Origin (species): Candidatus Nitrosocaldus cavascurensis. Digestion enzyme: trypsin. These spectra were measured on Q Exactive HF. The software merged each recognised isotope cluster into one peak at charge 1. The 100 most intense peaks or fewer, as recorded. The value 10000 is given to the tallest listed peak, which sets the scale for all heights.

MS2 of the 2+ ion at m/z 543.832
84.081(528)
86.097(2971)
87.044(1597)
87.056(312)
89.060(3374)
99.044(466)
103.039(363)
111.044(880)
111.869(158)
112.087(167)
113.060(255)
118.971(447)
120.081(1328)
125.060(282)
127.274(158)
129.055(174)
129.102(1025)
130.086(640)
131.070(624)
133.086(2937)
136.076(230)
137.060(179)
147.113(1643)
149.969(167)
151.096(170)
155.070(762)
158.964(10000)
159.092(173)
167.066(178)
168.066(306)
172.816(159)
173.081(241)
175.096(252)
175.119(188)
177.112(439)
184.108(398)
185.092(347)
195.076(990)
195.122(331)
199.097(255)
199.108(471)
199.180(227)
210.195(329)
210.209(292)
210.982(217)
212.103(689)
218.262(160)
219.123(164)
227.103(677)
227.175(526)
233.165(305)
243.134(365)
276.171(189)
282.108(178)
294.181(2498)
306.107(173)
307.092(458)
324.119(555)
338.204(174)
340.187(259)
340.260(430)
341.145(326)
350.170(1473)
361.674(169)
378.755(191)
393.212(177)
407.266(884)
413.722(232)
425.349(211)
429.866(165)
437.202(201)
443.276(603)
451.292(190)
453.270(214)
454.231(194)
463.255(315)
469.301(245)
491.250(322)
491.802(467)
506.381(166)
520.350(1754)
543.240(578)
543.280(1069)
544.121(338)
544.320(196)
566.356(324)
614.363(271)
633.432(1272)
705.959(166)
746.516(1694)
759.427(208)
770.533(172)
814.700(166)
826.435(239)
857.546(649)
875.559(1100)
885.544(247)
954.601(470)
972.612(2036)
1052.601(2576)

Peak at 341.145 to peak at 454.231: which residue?
The spacing comes out at 113.086. That corresponds to leucine or isoleucine (L/I), residue mass 113.084.

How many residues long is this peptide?
It contains 9 residues.

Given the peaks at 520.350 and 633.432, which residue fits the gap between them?
The interval measures 113.082 and matches leucine or isoleucine (L/I), residue mass 113.084.

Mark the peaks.
147.113 is y1 +K | 294.181 is y2 +F | 407.266 is y3 +L | 520.350 is y4 +L | 633.432 is y5 +L | 746.516 is y6 +L | 875.559 is y7 +E | 972.612 is y8 +P | 212.103 is b2 +NP | 341.145 is b3 +E | 454.231 is b4 +L | 129.102 is y1-18 | 130.086 is y1-17 | 276.171 is y2-18 | 857.546 is y7-18 | 954.601 is y8-18 | 195.076 is b2-17 | 324.119 is b3-17 | 437.202 is b4-17 | 87.056 is a1 | 184.108 is a2 | 340.187 is internal-PEL | 340.260 is internal-LLL | 453.270 is internal-PELL | 469.301 is internal-ELLL | 566.356 is internal-PELLL | 84.081 is imm. K-17 | 86.097 is imm. L/I | 120.081 is imm. F

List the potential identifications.
- NPELLLLFK (confidence 0.99)

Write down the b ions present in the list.
b2, b3 and b4.

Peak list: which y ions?
y1, y2, y3, y4, y5, y6, y7 and y8.